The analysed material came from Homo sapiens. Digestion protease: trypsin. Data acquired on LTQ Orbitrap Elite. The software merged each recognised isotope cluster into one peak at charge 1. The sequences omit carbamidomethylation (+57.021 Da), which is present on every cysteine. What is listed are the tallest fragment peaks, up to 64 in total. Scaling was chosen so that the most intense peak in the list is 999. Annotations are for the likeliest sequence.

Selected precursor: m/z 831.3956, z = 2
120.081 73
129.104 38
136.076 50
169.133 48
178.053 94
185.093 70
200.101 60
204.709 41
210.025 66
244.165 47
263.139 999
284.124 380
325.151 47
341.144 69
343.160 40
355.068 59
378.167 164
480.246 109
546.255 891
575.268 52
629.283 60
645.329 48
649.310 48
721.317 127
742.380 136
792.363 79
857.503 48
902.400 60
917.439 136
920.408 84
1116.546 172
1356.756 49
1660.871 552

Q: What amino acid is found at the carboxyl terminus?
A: Phenylalanine, F.

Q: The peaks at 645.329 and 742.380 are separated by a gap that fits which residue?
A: That is a gap of 97.051, so it matches proline (P) (residue mass 97.053).

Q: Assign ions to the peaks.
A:
mz,ion
120.081,immonium F
136.076,immonium Y
185.093,internal PS
200.101,b2
263.139,y2
284.124,internal PAD
343.160,internal PSSA
378.167,y3
480.246,internal PVPAD
546.255,y5
629.283,b7
645.329,y6
742.380,y7
792.363,b8
902.400,b9-H2O
920.408,b9
1116.546,b11

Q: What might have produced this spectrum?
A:
#1 AQPSSASYQPVPADPF (prob. 99%)

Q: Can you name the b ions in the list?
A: b2, b7, b8, b9 and b11.

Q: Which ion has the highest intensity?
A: For m/z 263.139, the assignment is y2: the last 2 residues (PF), charge 1+.

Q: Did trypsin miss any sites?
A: Missed sites: 0.

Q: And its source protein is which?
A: Angiomotin (AMOT, Q4VCS5), residues 413 to 428.